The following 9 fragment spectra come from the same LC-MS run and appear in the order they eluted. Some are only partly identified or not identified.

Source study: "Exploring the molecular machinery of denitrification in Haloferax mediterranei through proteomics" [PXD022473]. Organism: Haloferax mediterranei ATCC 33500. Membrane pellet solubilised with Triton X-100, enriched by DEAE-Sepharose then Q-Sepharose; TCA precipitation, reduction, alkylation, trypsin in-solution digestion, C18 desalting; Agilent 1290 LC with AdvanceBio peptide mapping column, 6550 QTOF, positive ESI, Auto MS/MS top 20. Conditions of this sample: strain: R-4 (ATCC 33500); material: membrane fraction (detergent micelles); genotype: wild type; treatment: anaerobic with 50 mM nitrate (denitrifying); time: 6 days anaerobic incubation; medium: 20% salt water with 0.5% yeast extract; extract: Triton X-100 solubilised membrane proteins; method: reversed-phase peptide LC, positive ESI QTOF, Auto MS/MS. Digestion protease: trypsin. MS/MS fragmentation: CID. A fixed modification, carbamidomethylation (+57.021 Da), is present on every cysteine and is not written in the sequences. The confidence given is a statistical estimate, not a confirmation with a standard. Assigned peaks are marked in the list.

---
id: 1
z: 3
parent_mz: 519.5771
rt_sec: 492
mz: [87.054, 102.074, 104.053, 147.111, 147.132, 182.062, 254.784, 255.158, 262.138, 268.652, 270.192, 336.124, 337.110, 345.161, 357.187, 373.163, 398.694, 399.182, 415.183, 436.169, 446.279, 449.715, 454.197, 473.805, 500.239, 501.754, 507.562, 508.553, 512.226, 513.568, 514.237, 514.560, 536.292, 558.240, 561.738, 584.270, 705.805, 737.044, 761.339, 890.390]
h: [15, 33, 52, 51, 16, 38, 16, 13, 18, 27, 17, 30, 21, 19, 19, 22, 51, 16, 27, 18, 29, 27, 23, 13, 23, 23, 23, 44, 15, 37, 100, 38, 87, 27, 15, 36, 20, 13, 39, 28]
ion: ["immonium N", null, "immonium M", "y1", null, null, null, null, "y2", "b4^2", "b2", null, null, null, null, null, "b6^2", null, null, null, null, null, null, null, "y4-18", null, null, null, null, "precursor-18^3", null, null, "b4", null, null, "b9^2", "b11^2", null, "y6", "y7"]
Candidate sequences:
1) LREHMEENQQDK | near certain
Modified residues: none
Elemental formula: C62H101N21O24S
Calculated monoisotopic mass: 1555.7049 Da
Matched intensity: 42%
Bonds covered: 7 of 11
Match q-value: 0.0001
Observed mass: 1555.709 Da
Order not shown by the fragments: L1-R2, E3-H4, E7-Q9

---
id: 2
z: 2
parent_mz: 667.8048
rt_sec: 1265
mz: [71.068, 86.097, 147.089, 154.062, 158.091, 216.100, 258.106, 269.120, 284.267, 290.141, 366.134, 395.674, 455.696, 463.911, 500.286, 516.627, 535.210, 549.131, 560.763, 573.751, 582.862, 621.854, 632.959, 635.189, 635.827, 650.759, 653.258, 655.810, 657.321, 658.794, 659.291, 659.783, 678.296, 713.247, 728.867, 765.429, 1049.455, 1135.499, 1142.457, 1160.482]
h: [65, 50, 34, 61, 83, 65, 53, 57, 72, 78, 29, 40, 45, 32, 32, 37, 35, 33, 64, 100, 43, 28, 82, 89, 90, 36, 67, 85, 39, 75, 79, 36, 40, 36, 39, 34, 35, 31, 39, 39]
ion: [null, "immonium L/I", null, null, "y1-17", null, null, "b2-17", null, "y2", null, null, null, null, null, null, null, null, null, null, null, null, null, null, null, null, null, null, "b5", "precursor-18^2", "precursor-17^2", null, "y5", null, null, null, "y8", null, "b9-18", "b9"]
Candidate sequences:
1) ERIEEVCEDR | very likely
Modified residues: only the fixed ones
Elemental formula: C52H87N17O22S
Calculated monoisotopic mass: 1333.5932 Da
Matched intensity: 29%
Bonds covered: 4 of 9
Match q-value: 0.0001
Observed mass: 1333.595 Da
Order not shown by the fragments: E1-R2, I3-E5, V6-E8

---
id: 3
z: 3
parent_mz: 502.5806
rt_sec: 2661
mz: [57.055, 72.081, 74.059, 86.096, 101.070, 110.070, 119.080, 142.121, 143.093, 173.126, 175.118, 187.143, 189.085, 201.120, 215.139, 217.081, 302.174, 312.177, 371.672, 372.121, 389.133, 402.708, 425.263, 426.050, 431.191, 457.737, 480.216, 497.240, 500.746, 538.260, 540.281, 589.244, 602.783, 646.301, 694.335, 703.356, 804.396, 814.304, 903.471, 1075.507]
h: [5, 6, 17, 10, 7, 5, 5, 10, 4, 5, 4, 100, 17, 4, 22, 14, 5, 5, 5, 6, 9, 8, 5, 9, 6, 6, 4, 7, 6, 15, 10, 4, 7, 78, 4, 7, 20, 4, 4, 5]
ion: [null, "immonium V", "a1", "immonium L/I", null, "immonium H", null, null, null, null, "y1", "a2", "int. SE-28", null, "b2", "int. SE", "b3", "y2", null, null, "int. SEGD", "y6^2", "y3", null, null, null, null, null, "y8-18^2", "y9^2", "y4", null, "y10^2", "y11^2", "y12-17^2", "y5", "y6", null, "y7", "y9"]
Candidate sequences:
1) TISEGDVTYDLHR | near certain
Modified residues: none
Elemental formula: C64H100N18O24
Calculated monoisotopic mass: 1504.7158 Da
Matched intensity: 81%
Bonds covered: 10 of 12
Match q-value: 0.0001
Observed mass: 1504.720 Da
Order not shown by the fragments: T1-I2, G5-D6

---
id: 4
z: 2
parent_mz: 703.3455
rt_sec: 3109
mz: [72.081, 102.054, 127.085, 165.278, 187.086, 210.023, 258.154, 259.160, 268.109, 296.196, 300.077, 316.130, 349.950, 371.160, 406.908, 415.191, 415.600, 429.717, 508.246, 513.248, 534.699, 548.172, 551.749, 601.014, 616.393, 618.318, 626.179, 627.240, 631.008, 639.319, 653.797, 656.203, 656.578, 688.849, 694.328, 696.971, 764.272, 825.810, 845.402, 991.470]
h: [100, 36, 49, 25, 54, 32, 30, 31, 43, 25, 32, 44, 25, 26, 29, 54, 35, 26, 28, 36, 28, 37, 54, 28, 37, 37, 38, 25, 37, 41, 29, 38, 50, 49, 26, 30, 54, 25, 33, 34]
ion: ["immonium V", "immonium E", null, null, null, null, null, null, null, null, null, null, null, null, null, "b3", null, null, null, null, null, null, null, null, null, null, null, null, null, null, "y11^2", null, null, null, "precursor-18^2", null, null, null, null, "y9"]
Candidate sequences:
1) VWEFHSDTSGLK | toss-up
Observed mass: 1404.676 Da

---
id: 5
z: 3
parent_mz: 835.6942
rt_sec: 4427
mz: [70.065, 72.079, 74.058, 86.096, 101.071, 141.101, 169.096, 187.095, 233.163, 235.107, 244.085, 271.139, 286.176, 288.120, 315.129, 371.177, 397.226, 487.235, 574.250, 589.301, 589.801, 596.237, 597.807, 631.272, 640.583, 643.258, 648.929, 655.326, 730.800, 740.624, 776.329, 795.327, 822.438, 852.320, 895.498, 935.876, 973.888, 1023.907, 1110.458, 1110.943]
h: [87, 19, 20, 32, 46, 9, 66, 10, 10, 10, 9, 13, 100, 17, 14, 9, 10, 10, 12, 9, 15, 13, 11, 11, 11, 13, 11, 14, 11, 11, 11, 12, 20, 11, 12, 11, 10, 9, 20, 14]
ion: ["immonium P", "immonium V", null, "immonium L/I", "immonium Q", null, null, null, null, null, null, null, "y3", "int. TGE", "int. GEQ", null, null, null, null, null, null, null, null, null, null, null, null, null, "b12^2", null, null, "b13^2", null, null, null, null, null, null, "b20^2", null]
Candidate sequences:
1) TWGDLHDIEM[+15.9949]MDEGGTTGEQPAV | long shot
2) TWGDLHDIEMM[+15.9949]DEGGTTGEQPAV | long shot
Observed mass: 2504.061 Da

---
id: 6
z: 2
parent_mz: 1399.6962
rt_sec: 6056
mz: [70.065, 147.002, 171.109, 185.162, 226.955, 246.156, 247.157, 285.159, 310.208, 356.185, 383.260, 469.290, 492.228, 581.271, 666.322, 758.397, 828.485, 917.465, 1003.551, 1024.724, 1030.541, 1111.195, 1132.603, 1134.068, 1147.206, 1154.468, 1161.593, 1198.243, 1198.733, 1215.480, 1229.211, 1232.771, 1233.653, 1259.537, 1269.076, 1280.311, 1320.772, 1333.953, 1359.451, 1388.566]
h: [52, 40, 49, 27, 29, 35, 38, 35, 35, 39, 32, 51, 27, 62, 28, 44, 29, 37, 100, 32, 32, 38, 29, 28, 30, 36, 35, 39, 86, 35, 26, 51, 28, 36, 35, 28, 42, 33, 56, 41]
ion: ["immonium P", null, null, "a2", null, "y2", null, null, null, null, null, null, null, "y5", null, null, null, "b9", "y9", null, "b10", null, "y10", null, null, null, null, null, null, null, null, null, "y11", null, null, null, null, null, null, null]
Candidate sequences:
1) IVGQAVADYLADEGYTEPVLIGYDAR | very likely
Modified residues: none
Elemental formula: C126H192N30O42
Calculated monoisotopic mass: 2797.3810 Da
Matched intensity: 25%
Bonds covered: 7 of 25
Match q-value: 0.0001
Observed mass: 2797.378 Da
Order not shown by the fragments: I1-Y9, A11-Y15, P18-I21, G22-D24, A25-R26

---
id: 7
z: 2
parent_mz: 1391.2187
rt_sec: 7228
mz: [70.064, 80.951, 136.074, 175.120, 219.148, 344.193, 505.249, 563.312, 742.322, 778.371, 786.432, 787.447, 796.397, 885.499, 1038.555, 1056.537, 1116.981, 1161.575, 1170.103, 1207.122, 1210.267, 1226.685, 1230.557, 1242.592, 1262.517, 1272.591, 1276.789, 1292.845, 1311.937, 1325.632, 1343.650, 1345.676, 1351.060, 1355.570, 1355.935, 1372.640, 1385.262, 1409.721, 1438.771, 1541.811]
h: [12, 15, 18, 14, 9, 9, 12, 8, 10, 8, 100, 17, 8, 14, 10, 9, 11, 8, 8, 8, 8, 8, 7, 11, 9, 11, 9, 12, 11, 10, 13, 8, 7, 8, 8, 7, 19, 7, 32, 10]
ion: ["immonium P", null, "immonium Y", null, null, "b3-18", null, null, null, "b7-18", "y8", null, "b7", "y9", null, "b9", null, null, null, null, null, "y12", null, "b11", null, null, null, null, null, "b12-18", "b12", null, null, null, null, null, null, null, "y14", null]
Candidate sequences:
1) LTFVYDGLFDATPDLEVVPALATDAK | very likely
Modified residues: none
Elemental formula: C129H197N27O41
Calculated monoisotopic mass: 2780.4160 Da
Matched intensity: 48%
Bonds covered: 7 of 25
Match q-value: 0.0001
Observed mass: 2780.423 Da
Order not shown by the fragments: L1-G7, L8-F9, D10-A11, P13-D14, L15-V17, P19-K26

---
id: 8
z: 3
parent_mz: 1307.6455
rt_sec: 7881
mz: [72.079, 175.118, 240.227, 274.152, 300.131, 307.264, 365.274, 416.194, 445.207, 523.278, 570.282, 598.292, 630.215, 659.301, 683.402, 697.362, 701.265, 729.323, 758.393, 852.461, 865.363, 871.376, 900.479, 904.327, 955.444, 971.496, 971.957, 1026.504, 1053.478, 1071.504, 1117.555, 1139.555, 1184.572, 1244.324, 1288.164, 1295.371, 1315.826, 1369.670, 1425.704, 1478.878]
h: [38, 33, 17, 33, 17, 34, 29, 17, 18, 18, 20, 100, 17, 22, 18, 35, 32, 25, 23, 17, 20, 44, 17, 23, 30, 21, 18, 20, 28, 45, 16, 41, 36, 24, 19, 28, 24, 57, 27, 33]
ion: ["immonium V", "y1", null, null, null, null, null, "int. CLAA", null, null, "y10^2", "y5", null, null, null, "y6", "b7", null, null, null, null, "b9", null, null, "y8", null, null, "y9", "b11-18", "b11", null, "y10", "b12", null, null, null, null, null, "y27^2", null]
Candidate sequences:
1) DADAEQAGITVLPAVGFDAVPTDCLAAILAEEVPNPDR | very likely
Modified residues: only the fixed ones
Elemental formula: C170H270N44O60S
Calculated monoisotopic mass: 3919.9150 Da
Matched intensity: 48%
Bonds covered: 10 of 37
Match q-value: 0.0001
Observed mass: 3919.915 Da
Order not shown by the fragments: D1-A7, G8-I9, T10-V11, P13-I28, P34-D37

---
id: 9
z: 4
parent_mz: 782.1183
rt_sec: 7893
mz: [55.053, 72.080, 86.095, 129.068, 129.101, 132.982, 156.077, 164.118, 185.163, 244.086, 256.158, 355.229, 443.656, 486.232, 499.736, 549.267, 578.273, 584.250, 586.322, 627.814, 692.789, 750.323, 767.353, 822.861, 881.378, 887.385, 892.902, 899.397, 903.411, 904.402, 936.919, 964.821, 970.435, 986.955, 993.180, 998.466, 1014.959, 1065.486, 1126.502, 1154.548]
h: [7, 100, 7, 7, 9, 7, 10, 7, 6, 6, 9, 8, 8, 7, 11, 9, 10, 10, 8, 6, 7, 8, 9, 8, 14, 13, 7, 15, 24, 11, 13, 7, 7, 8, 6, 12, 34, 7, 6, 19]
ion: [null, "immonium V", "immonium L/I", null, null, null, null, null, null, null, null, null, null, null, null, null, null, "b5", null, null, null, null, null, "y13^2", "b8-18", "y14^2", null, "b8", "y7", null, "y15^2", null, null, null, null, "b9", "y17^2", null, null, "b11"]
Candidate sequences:
1) LPEDEIDSVVGVVENFEDHVPEWMANR | very likely
Modified residues: none
Elemental formula: C137H205N35O47S
Calculated monoisotopic mass: 3124.4448 Da
Matched intensity: 55%
Bonds covered: 9 of 26
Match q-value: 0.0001
Observed mass: 3124.444 Da
Order not shown by the fragments: L1-E5, I6-S8, N15-V20, P21-R27